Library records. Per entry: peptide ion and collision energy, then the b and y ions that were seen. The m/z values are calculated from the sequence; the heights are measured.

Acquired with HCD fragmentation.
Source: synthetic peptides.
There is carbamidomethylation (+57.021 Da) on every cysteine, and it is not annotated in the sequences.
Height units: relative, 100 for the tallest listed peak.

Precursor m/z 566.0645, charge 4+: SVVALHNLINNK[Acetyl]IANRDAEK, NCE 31
147.113[23] = y(1)
187.108[34] = b(2)
276.155[3] = y(2)
286.176[3] = b(3)
347.193[11] = y(3)
402.204[4] = y(7)++
458.746[3] = y(8)++
597.987[55] = y(15)+++
600.820[7] = y(10)++
635.682[18] = y(16)+++
657.842[29] = y(11)++
659.361[25] = y(17)+++
692.383[100] = y(18)+++
714.384[20] = y(12)++
721.399[3] = b(7)
732.363[8] = y(6)
770.926[19] = y(13)++
803.401[28] = y(7)
827.947[57] = y(14)++
834.483[8] = b(8)
896.477[30] = y(15)++
900.516[3] = b(16)++
916.485[20] = y(8)
953.019[8] = y(16)++
988.537[3] = y(17)++

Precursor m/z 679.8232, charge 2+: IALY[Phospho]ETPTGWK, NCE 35
147.113[57] = y(1)
185.128[94] = b(2)
333.192[13] = y(2)
390.214[28] = y(3)
491.261[8] = y(4)
587.763[38] = y(9)++
588.314[100] = y(5)
689.362[25] = y(6)
818.404[53] = y(7)
1061.434[81] = y(8)
1174.518[48] = y(9)
1245.555[12] = y(10)

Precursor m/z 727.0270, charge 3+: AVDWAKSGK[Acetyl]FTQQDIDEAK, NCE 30
147.113[23] = y(1)
171.113[77] = b(2)
218.150[34] = y(2)
286.140[43] = b(3)
347.193[24] = y(3)
462.219[44] = y(4)
472.219[5] = b(4)
543.256[17] = b(5)
575.304[29] = y(5)
690.330[63] = y(6)
815.405[10] = b(8)
818.389[46] = y(7)
818.912[22] = y(14)++
854.431[43] = y(15)++
946.448[29] = y(8)
947.471[50] = y(16)++
985.510[22] = b(9)
1004.984[100] = y(17)++
1047.495[51] = y(9)
1194.564[28] = y(10)
1421.691[8] = y(12)
1508.723[22] = y(13)

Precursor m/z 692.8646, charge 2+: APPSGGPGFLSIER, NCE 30
169.097[23] = b(2)
175.119[2] = y(1)
266.150[2] = b(3)
353.182[2] = b(4)
410.203[2] = b(5)
459.756[2] = y(8)++
467.225[4] = b(6)
504.278[2] = y(4)
608.820[24] = y(12)++
617.362[3] = y(5)
657.346[100] = y(13)++
764.430[1] = y(6)
821.452[1] = y(7)
881.452[2] = b(10)
918.504[8] = y(8)
975.526[5] = y(9)
1032.547[8] = y(10)
1119.579[9] = y(11)
1216.632[67] = y(12)

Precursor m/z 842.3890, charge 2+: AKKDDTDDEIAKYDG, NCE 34
191.066[4] = y(2)
200.139[100] = b(2)
328.234[12] = b(3)
354.130[21] = y(3)
443.261[16] = b(4)
482.225[65] = y(4)
509.720[7] = b(9)++
553.262[30] = y(5)
558.288[18] = b(5)
666.346[12] = y(6)
742.823[12] = y(13)++
747.360[18] = b(13)++
774.363[13] = b(7)
804.873[14] = b(14)++
889.390[19] = b(8)
1018.432[43] = b(9)
1025.442[7] = y(9)
1131.516[59] = b(10)
1202.554[46] = b(11)
1330.649[8] = b(12)
1356.544[16] = y(12)
1484.639[10] = y(13)

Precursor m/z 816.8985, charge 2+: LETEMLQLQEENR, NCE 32
175.119[12] = y(1)
243.134[50] = b(2)
289.162[22] = y(2)
344.182[19] = b(3)
418.204[18] = y(3)
473.224[12] = b(4)
547.247[31] = y(4)
580.790[1] = y(9)++
604.265[12] = b(5)
675.306[57] = y(5)
717.349[6] = b(6)
788.390[89] = y(6)
845.407[4] = b(7)
916.448[100] = y(7)
958.491[2] = b(8)
1029.532[89] = y(8)
1160.573[54] = y(9)
1289.615[22] = y(10)
1390.663[40] = y(11)
1519.706[4] = y(12)